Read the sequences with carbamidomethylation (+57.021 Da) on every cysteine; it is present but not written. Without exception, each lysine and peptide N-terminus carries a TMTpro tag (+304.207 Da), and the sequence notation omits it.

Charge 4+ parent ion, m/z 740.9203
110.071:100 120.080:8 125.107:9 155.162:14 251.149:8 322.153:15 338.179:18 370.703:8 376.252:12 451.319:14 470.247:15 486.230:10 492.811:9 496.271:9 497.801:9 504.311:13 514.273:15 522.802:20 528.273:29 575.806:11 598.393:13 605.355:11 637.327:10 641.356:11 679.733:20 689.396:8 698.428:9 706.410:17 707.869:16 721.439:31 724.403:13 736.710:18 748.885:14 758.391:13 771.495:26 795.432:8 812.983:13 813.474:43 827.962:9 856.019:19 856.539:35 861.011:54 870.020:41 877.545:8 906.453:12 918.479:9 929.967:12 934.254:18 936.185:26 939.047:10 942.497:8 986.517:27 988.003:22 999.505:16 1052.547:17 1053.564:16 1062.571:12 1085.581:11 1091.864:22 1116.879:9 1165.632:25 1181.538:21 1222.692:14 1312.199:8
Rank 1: ESILQRPLSLPSLHVFGDTDK (90%)
Mods: only the fixed ones; Mass error: -3.6 ppm; Matched intensity: 29%; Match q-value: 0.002; Protein: Esterase OVCA2 (OVCA2, Q8WZ82); Protein's organism: Homo sapiens; Order not shown by the fragments: E1-L10, P11-S12, F16-D20
Explained peaks:
110.071 imm. H
120.080 imm. F
451.319 y(1)
721.439 b(10)++
813.474 b(12)++
861.011 b(13)-H2O++
870.020 b(13)++
986.517 y(6)
1085.581 y(7)

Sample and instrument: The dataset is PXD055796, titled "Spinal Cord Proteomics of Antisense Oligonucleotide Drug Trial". The sample is from Homo sapiens. Proteolytic enzyme: trypsin. Measured on Orbitrap Astral (HCD).